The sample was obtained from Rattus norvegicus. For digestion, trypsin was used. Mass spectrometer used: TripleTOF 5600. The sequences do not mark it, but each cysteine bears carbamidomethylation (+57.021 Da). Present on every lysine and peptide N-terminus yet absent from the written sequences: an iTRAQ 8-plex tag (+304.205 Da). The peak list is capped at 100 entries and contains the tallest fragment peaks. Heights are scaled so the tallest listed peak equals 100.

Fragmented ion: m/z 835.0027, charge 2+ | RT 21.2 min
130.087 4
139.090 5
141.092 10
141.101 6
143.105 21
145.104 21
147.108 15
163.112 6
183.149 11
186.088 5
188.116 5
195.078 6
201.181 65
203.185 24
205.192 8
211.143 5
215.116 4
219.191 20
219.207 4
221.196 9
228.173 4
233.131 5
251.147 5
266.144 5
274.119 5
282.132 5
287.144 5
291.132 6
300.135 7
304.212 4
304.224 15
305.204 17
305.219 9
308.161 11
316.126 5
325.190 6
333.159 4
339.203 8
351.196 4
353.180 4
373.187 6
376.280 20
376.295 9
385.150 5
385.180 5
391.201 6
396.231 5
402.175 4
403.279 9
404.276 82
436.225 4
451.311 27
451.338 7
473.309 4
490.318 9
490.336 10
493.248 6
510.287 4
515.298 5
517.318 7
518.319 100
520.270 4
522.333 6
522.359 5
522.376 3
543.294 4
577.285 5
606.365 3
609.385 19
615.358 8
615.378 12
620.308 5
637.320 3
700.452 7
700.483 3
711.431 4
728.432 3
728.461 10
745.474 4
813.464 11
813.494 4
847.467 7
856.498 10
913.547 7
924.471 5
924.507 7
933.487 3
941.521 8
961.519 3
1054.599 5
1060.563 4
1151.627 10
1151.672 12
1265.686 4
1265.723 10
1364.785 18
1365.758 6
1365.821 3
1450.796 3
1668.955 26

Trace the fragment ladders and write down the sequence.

Precursor at m/z 835.0027 and 2+, hence neutral mass 1667.991 Da.

y series, C-terminal residue first, counted from water plus a proton (19.018):
y1 451.311: +432.293 = K(+304.21)
y2 522.359: +71.048 = A
y3 609.385: +87.026 = S
y5 813.464: +204.079 = a gap that may be F + G (this step gives no order)
y6 941.521: +128.057 = Q
y7 1054.599: +113.078 = L/I
Subtract the last y ion from the whole peptide (MH+): 614.40 = a gap (residues unknown)

b ions read from the N-terminal end; the starting point is a proton (1.007):
b1 404.276: +403.269 = V with the terminal +304.21
b2 518.319: +114.043 = N
b3 615.378: +97.059 = P
b4 728.461: +113.083 = L/I
b6 913.547: +185.086 = a gap that may be A + N, or G + Q (this step gives no order)

From b 913.547, y 813.464 and the neutral mass: 57.01 = G
From b 913.547, y 609.385 and the neutral mass: 147.07 = F

matched_peptide = VNPIQGFSAK; calculated_mass = 1667.982 Da. These steps cannot tell L from I.

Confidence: almost certain, 99%
Identified fragments: 518.319 b2, 404.276 b1, 451.311 y1, 376.280 a1, 609.385 y3, 615.378 b3, 1151.672 y8, 813.464 y5, 728.461 b4, 490.336 a2, 1265.723 y9, 339.203 internal PIQ, 941.521 y6, 924.507 y6-NH3, 913.547 b6, 522.359 y2, 1054.599 y7, 543.294 internal PIQGF, 711.431 b4-NH3